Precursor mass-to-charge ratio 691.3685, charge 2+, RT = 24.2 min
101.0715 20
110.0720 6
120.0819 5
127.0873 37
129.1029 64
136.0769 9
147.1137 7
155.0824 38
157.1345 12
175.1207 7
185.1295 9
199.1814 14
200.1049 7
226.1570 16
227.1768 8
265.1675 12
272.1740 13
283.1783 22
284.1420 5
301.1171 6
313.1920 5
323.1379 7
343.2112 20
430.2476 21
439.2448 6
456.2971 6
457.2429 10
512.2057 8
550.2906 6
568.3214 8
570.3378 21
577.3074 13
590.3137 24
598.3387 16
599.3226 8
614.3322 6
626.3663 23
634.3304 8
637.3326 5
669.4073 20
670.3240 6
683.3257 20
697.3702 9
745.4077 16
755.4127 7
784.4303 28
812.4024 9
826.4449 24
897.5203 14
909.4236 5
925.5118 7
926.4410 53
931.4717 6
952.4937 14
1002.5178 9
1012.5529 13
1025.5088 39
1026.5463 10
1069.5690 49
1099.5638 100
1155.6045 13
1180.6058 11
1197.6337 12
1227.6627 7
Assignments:
* 147.1137 = y1
* 430.2476 = y3
* 598.3387 = y5
* 745.4077 = y6
* 931.4717 = y8
* 1002.5178 = y9
* 1099.5638 = y10
* 550.2906 = y10^2
* 1227.6627 = y11
* 614.3322 = y11^2
* 155.0824 = b2
* 283.1783 = b3
* 637.3326 = b7
* 952.4937 = b10
* 129.1029 = y1-H2O
* 265.1675 = b3-H2O
* 127.0873 = a2
* 120.0819 = imm F
Proposed sequence: GPKPAADFPAPWK (high, 99%)
Chemical formula: C67H96N16O16; Monoisotopic mass: 1380.7190 Da; Matched intensity: 38%
Probable second peptide in the scan: LAQGDLDVNIAPR [z=2] - y1 175.1207, b2 185.1295, y2 272.1740, y3 343.2112, y4 456.2971, y5 570.3378, y6 669.4073, y8 897.5203, y9 1012.5529, y10 1069.5690, y11 1197.6337

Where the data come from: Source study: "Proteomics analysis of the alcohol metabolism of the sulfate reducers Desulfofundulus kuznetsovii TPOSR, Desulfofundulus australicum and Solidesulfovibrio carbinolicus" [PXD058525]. Recorded for this sample: material: cells; genotype: wild type; treatment: electron donor: ethanol; dose: 20 mM; medium: sulfate basal medium with cobalt and vitamin B12; time: mid-exponential phase. Protein cleavage by trypsin. Note that the data were acquired on Orbitrap Exploris 480 with HCD fragmentation.